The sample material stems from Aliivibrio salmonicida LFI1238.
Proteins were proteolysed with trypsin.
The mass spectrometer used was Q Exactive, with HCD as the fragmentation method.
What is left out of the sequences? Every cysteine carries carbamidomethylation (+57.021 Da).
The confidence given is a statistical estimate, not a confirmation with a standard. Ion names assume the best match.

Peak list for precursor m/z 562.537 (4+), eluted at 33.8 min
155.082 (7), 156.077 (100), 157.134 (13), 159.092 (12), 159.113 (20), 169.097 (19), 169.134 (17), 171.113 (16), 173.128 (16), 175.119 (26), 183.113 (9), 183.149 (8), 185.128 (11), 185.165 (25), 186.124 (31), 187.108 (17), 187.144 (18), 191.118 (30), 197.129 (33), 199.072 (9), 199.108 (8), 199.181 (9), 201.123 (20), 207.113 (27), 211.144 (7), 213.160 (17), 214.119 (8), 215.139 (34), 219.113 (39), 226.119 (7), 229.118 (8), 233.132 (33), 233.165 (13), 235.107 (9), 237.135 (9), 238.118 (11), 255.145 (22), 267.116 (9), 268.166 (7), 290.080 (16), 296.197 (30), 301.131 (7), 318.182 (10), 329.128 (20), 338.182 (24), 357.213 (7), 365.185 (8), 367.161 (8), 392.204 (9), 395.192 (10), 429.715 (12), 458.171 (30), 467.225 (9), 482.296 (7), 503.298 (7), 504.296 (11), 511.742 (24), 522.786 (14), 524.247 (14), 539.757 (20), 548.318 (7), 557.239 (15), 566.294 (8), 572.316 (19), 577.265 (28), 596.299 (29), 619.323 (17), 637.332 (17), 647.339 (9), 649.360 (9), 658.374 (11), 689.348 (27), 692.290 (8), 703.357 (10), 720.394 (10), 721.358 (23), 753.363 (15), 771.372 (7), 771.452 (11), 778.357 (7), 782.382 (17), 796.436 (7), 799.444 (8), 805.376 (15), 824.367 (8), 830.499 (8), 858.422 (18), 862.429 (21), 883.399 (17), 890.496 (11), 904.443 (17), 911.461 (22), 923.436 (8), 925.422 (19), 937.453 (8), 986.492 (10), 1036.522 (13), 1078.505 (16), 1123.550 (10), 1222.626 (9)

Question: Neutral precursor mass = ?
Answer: 2246.119 Da. Working: subtract the proton mass 1.00728 from the m/z, then multiply by 4.

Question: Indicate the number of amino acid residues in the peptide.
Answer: The peptide is 20 residues long.

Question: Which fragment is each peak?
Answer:
- y1, 156.077
- a2, 187.144
- b2-18, 197.129
- b2, 215.139
- y2-18, 237.135
- y2, 255.145
- internal VPA, 268.166
- b3-18, 296.197
- internal PAC, 329.128
- internal HSL, 338.182
- internal SVIG, 357.213
- y3, 392.204
- y7(2+), 429.715
- internal PACE, 458.171
- internal HSLE, 467.225
- b5, 482.296
- y9(2+), 539.757
- internal PACEV, 557.239
- y10(2+), 596.299
- y12(2+), 689.348
- y6-18, 703.357
- y6, 721.358
- b7-18, 753.363
- b7, 771.372
- y7, 858.422
- y9, 1078.505

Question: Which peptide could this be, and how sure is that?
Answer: LTVPACEVSVIGYHSLEHVH
Confidence in the match: high

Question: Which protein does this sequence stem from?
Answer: Chromosome partitioning protein ParB (VSAL_I0059, B6EP08), residues 305 to 324.

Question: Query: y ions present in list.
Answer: y1, y2, y3, y6, y7, y9, y10 and y12.

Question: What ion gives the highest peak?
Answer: Peak at m/z 156.077, assigned y1: the last residue (H), charge 1+.

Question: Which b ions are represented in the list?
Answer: b2, b5 and b7.